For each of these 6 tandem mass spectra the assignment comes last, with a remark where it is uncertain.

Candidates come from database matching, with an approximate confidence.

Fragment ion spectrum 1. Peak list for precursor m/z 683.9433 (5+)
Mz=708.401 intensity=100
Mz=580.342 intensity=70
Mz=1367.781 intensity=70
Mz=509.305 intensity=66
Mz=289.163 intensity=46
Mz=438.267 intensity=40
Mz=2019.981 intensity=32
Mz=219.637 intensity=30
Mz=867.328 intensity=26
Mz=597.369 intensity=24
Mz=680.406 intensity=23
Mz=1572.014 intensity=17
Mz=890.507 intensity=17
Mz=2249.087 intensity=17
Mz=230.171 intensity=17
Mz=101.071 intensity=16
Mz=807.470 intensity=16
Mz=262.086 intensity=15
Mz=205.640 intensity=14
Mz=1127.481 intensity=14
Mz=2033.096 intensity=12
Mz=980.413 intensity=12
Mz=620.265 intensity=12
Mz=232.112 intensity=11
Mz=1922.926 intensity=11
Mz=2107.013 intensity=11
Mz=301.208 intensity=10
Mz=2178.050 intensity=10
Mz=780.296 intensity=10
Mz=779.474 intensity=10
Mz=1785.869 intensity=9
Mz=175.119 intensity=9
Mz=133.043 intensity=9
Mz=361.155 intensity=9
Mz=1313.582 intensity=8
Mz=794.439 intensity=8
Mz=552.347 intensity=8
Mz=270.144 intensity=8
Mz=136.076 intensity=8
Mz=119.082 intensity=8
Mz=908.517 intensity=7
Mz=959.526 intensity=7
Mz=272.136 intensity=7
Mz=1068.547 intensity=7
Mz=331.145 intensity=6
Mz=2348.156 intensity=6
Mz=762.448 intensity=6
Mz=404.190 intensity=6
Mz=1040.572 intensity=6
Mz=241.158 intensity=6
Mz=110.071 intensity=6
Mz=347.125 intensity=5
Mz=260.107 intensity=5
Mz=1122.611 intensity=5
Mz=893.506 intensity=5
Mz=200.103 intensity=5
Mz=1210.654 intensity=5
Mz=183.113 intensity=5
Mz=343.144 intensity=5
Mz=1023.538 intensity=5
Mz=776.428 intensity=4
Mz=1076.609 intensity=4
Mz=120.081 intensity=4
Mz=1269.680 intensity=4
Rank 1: [TMT6plex]-AHAAQVTC[Carbamidomethyl]VAASPHK[TMT6plex]DSVFLSC[Carbamidomethyl]SEDNR
Match confidence: 0.99
Modifications: a TMT 6/10/11-plex tag on the N-terminus, carbamidomethylation on C8, a TMT 6/10/11-plex tag on K15 and carbamidomethylation on C22; Formula: C138[13C]8H233N41[15N]2O47S2; Monoisotopic mass: 3414.6815 Da; Precursor error: -0.4 ppm; Intensity explained: 78%; Bonds covered: 23 of 26; From protein: Methylosome protein WDR77 (WDR77, Q9BQA1)
Annotated peaks: 101.071 (Q immonium), 110.071 (H immonium), 120.081 (F immonium), 133.043 (C(cam) immonium), 175.119 (y1), 200.103 (int AQ), 219.637 (b2^2+), 230.171 (cleaved tag), 232.112 (int C[Carbamidomethyl]V-CO), 260.107 (int C[Carbamidomethyl]V), 262.086 (int TC[Carbamidomethyl]), 272.136 (y2-NH3), 289.163 (y2), 301.208 (b1), 331.145 (int C[Carbamidomethyl]VA), 343.144 (int VTC[Carbamidomethyl]-H2O), 361.155 (int VTC[Carbamidomethyl]), 404.190 (y3), 438.267 (b2), 509.305 (b3), 552.347 (a4), 580.342 (b4), 620.265 (y5), 680.406 (a5), 708.401 (b5), 779.474 (a6), 780.296 (y6), 794.439 (int PHK[TMT6plex]DS), 807.470 (b6), 867.328 (y7), 890.507 (b7-H2O), 893.506 (int PHK[TMT6plex]DSV), 908.517 (b7), 980.413 (y8), 1068.547 (b8), 1127.481 (y9), 1313.582 (y11), 1785.869 (y13), 1922.926 (y14), 2019.981 (y15), 2107.013 (y16), 2178.050 (y17), 2249.087 (y18), 2348.156 (y19)

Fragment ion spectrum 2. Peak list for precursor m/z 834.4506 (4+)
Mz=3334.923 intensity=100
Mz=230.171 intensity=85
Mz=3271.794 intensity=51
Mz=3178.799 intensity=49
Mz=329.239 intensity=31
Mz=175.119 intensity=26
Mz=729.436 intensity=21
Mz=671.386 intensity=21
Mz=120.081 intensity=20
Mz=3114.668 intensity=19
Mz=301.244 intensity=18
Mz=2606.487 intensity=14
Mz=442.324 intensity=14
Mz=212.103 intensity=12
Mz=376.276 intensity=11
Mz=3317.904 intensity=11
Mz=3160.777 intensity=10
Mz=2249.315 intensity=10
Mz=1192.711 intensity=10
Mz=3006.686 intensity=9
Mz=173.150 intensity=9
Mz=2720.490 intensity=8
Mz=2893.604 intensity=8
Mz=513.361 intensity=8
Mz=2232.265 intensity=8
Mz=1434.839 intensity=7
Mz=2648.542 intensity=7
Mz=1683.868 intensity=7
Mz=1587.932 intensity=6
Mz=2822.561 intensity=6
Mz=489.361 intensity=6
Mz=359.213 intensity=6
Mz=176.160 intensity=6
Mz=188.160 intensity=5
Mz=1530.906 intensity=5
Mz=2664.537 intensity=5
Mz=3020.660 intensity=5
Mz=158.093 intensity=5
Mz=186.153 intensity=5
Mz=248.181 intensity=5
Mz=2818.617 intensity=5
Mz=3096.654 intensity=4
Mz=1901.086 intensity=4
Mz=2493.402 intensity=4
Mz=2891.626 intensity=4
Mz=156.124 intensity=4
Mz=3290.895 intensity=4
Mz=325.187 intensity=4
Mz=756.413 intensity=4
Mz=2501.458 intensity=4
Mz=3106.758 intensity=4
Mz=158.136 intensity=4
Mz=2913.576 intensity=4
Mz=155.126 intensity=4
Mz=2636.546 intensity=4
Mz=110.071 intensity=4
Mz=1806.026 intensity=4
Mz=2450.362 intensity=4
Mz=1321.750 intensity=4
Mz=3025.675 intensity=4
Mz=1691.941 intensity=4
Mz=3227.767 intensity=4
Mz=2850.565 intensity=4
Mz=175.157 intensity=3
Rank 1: [TMT6plex]-EAFSLFDK[TMT6plex]DGDGTITTK[TMT6plex]ELGTVM[Oxidation]R
Match confidence: 0.60
Annotated peaks: 120.081 (F immonium), 158.093 (y1-NH3), 175.119 (y1), 230.171 (cleaved tag), 359.213 (b1), 756.413 (b9^2+), 1530.906 (y12-CH4SO), 1587.932 (y13-CH4SO), 1683.868 (b11), 2232.265 (y17-CH4SO), 3096.654 (b23-CH4SO)

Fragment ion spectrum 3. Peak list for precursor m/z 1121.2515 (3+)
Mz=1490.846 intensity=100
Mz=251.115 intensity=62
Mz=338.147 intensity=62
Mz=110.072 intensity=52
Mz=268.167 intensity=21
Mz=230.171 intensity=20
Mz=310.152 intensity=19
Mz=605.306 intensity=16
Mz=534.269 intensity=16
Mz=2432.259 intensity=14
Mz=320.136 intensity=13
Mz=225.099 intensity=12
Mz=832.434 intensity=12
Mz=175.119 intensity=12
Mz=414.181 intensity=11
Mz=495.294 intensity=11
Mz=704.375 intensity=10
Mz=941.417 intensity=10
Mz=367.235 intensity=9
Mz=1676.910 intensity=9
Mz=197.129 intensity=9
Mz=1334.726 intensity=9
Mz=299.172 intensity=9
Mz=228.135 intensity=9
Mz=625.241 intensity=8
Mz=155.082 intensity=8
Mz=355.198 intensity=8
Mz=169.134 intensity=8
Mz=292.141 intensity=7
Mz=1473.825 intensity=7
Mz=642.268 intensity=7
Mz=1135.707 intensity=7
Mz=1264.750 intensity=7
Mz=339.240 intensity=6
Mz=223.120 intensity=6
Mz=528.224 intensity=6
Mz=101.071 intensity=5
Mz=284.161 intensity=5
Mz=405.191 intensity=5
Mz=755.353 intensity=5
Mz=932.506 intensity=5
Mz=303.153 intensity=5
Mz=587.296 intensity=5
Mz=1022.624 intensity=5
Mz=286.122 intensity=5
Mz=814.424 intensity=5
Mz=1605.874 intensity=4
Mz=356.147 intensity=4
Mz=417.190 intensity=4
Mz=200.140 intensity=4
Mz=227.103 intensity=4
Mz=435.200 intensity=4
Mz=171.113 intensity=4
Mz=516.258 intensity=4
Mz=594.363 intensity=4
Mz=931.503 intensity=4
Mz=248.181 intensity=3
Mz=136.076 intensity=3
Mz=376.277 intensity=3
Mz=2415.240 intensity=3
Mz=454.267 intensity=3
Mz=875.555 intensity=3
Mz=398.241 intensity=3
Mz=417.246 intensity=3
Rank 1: [Acetyl]-AHSPVAVQVPGMQNNIADPEELFTK[TMT6plex]LER
Match confidence: 0.99
Modifications: acetylation on the N-terminus and a TMT 6/10/11-plex tag on K25; Formula: C145[13C]4H238N39[15N]O46S; Monoisotopic mass: 3360.7339 Da; Precursor error: -0.4 ppm; Intensity explained: 88%; Bonds covered: 17 of 27; From protein: Serine/threonine-protein kinase 26 (STK26, Q9P289)
Annotated peaks: 101.071 (Q immonium), 110.072 (H immonium), 155.082 (int PG), 169.134 (int PV-CO), 171.113 (int VA), 175.119 (y1), 197.129 (int PV), 200.140 (int VQ-CO), 223.120 (a2), 225.099 (int HS), 227.103 (int PE), 228.135 (int VQ), 230.171 (cleaved tag), 251.115 (b2), 268.167 (int PVA), 284.161 (int SPV), 286.122 (int PGM), 299.172 (int AVQ), 303.153 (b6^2+), 310.152 (a3), 320.136 (b3-H2O), 338.147 (b3), 355.198 (int SPVA), 356.147 (int PEE), 367.235 (int PVAV), 398.241 (int VAVQ), 414.181 (int PGMQ), 417.190 (b4-H2O), 417.246 (y3), 435.200 (b4), 495.294 (int PVAVQ), 516.258 (b5-H2O), 528.224 (int PGMQN), 534.269 (b5), 587.296 (b6-H2O), 594.363 (int PVAVQV), 605.306 (b6), 642.268 (int PGMQNN), 704.375 (b7), 814.424 (b8-H2O), 832.434 (b8), 875.555 (y5), 931.503 (b9), 1022.624 (y6), 1135.707 (y7), 1264.750 (y8), 1473.825 (y10-NH3), 1490.846 (y10), 1605.874 (y11), 1676.910 (y12)

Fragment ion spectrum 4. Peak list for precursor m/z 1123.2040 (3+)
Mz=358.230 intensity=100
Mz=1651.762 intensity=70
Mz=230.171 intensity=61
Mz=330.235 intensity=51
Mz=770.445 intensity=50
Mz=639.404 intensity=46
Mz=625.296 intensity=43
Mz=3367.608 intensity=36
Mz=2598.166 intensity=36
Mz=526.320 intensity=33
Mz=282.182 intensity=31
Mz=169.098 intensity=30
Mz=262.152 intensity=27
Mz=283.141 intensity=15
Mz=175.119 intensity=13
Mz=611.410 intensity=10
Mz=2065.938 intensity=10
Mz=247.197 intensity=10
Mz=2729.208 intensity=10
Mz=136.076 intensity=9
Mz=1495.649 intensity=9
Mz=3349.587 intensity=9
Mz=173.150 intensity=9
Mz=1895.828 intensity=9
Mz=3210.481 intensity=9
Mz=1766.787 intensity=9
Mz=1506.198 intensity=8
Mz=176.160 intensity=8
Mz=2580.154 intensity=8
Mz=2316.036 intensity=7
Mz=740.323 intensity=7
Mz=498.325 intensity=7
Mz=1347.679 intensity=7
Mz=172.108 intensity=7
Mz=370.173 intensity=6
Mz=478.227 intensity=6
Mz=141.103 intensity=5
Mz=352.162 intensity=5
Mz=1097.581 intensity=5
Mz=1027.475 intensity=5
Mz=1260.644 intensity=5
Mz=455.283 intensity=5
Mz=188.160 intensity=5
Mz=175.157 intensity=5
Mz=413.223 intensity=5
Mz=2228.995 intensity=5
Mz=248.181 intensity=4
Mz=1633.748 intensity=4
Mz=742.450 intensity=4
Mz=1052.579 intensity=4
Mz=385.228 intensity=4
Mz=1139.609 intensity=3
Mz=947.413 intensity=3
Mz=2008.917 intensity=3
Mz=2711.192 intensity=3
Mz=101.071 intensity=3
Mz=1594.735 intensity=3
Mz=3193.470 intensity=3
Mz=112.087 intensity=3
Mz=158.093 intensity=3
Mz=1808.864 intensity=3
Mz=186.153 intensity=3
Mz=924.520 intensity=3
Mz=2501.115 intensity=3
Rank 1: [TMT6plex]-QPAIMPGQSYGLEDGSC[Carbamidomethyl]SYK[TMT6plex]DFSESR
Match confidence: 0.99
Modifications: a TMT 6/10/11-plex tag on the N-terminus, carbamidomethylation on C17 and a TMT 6/10/11-plex tag on K20; Formula: C139[13C]8H225N35[15N]2O49S2; Monoisotopic mass: 3366.5902 Da; Precursor error: -0.0 ppm; Intensity explained: 89%; Bonds covered: 23 of 25; From protein: Heterogeneous nuclear ribonucleoprotein L (HNRNPL, P14866)
Annotated peaks: 101.071 (Q immonium), 112.087 (R-NH3 immonium), 136.076 (Y immonium), 141.103 (int PA-CO), 158.093 (y1-NH3), 169.098 (int PA), 175.119 (y1), 230.171 (cleaved tag), 262.152 (y2), 282.182 (int PAI), 283.141 (int PGQ), 330.235 (a1), 358.230 (b1), 370.173 (int PGQS), 413.223 (int PAIM), 455.283 (b2), 478.227 (y4), 498.325 (a3), 526.320 (b3), 611.410 (a4), 625.296 (y5), 639.404 (b4), 740.323 (y6), 742.450 (a5), 770.445 (b5), 924.520 (b7), 1052.579 (b8), 1097.581 (y7), 1139.609 (b9), 1260.644 (y8), 1347.679 (y9), 1594.735 (y11), 1633.748 (y12-H2O), 1651.762 (y12), 1766.787 (y13), 1895.828 (y14), 2008.917 (y15), 2065.938 (y16), 2228.995 (y17), 2316.036 (y18), 2501.115 (y20), 2580.154 (y21-H2O), 2598.166 (y21), 2711.192 (y22-H2O), 2729.208 (y22), 3193.470 (b25), 3367.608 (p)

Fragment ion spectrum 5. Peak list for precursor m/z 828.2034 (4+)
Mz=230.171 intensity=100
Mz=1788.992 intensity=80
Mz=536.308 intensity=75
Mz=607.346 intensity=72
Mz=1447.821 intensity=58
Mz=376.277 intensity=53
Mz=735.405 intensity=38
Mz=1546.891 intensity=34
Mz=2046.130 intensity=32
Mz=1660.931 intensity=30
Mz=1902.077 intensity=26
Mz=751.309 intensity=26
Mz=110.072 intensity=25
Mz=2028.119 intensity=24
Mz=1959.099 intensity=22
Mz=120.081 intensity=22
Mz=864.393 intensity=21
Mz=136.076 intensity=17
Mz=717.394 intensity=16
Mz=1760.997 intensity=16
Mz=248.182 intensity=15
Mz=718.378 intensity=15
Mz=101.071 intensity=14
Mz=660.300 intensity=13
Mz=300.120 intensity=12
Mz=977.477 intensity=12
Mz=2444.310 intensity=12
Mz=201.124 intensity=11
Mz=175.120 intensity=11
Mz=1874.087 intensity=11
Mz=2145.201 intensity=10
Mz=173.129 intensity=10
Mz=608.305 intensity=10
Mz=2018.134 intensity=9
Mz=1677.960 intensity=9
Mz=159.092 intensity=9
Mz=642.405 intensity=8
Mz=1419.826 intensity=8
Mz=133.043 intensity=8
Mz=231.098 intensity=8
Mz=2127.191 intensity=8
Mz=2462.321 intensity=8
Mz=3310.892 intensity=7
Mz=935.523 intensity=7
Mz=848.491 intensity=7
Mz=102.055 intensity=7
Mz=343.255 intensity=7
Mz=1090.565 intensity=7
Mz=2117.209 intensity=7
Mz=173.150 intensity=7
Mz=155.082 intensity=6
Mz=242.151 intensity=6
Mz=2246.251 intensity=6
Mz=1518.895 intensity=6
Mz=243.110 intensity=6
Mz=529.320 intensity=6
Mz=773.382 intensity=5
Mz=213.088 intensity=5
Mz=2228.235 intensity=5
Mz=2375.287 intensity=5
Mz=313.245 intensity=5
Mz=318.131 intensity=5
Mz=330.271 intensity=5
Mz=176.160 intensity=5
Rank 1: [TMT6plex]-SC[Carbamidomethyl]NC[Carbamidomethyl]LLLK[TMT6plex]VNQIGSVTESLQAC[Carbamidomethyl]K[TMT6plex]
Match confidence: 0.99
Modifications: a TMT 6/10/11-plex tag on the N-terminus, carbamidomethylation on C2, carbamidomethylation on C4, a TMT 6/10/11-plex tag on K8, carbamidomethylation on C22 and a TMT 6/10/11-plex tag on K23; Formula: C132[13C]12H248N35[15N]3O43S3; Monoisotopic mass: 3308.7863 Da; Precursor error: -0.6 ppm; Intensity explained: 83%; Bonds covered: 19 of 22; From protein: Alpha-enolase (ENO1, P06733)
Annotated peaks: 101.071 (Q immonium), 102.055 (E immonium), 133.043 (C(cam) immonium), 173.129 (int VT-CO), 201.124 (int VT), 213.088 (int TE-H2O), 230.171 (cleaved tag), 231.098 (int TE), 242.151 (int QI), 243.110 (int NQ), 300.120 (int TES-H2O), 318.131 (int TES), 376.277 (y1), 536.308 (y2), 607.346 (y3), 717.394 (y4-H2O), 718.378 (y4-NH3), 735.405 (y4), 751.309 (b4), 848.491 (y5), 864.393 (b5), 935.523 (y6), 977.477 (b6), 1090.565 (b7), 1419.826 (a8), 1447.821 (b8), 1518.895 (a9), 1546.891 (b9), 1660.931 (b10), 1760.997 (a11), 1788.992 (b11), 1874.087 (a12), 1902.077 (b12), 1959.099 (b13), 2018.134 (a14), 2028.119 (b14-H2O), 2046.130 (b14), 2117.209 (a15), 2127.191 (b15-H2O), 2145.201 (b15), 2228.235 (b16-H2O), 2246.251 (b16), 2375.287 (b17), 2444.310 (b18-H2O), 2462.321 (b18)

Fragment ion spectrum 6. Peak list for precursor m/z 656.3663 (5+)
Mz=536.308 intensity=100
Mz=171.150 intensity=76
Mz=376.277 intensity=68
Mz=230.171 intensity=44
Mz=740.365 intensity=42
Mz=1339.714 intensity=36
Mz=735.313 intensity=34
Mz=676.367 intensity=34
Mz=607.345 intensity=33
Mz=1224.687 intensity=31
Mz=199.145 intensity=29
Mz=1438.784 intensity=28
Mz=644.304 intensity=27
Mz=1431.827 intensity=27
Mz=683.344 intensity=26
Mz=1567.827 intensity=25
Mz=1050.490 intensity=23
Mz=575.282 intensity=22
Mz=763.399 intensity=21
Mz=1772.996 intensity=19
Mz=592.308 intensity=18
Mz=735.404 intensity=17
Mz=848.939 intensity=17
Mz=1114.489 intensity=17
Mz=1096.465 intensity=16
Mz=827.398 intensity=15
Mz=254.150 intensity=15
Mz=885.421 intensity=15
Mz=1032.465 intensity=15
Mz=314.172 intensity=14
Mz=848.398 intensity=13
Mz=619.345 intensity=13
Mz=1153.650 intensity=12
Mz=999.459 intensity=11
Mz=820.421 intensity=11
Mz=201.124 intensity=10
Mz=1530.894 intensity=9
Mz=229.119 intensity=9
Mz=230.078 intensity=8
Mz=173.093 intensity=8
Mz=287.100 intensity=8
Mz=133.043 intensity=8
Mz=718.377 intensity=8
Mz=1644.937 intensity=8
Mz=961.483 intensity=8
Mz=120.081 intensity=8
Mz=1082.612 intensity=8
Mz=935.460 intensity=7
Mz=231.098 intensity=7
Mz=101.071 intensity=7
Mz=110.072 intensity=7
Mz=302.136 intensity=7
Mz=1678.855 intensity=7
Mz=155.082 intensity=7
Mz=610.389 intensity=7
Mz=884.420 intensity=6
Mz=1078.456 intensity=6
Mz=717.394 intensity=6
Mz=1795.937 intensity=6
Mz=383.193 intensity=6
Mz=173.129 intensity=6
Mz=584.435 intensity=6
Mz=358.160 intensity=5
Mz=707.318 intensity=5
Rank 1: [TMT6plex]-AC[Carbamidomethyl]NC[Carbamidomethyl]LLLK[TMT6plex]VNQIGSVTEAIQAC[Carbamidomethyl]K[TMT6plex]
Match confidence: 0.99
Modifications: a TMT 6/10/11-plex tag on the N-terminus, carbamidomethylation on C2, carbamidomethylation on C4, a TMT 6/10/11-plex tag on K8, carbamidomethylation on C22 and a TMT 6/10/11-plex tag on K23; Formula: C132[13C]12H248N35[15N]3O41S3; Monoisotopic mass: 3276.7965 Da; Precursor error: -0.4 ppm; Intensity explained: 39%; Bonds covered: 12 of 22; From protein: Gamma-enolase (ENO2, P09104)
Annotated peaks: 101.071 (Q immonium), 133.043 (C(cam) immonium), 230.171 (cleaved tag), 302.136 (int TEA), 314.172 (int EAI), 376.277 (y1), 536.308 (y2), 575.282 (b3), 584.435 (int LLK[TMT6plex]), 607.345 (y3), 707.318 (a4), 717.394 (y4-H2O), 718.377 (y4-NH3), 735.313 (b4), 735.404 (y4), 848.398 (b5), 961.483 (b6), 1431.827 (b8), 1530.894 (b9), 1644.937 (b10), 1772.996 (b11)

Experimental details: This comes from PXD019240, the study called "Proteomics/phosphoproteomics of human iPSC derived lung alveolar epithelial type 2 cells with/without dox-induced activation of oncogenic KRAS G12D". Sample origin: Homo sapiens. The proteins underwent trypsin digestion. Spectra from Q Exactive HF-X. Note that fragments of known charge are reported as if singly charged.